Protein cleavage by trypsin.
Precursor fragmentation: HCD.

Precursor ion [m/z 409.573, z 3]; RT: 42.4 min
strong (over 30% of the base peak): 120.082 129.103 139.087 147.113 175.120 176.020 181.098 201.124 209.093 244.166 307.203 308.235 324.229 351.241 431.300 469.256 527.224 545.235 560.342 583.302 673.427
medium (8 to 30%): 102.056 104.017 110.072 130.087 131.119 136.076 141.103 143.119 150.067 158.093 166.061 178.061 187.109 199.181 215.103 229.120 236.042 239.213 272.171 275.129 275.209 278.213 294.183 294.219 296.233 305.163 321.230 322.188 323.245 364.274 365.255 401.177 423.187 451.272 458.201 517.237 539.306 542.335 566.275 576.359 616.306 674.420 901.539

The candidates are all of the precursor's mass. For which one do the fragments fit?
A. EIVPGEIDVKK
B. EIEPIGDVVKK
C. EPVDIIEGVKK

C.

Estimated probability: 0.99
Annotated peaks: 102.056 a1; 129.103 y1-H2O; 130.087 y1-NH3; 147.113 y1; 209.093 b2-H2O; 275.209 y2; 423.187 b4-H2O; 431.300 y4; 451.272 y8^2+; 542.335 y5-H2O; 560.342 y5; 673.427 y6; 901.539 y8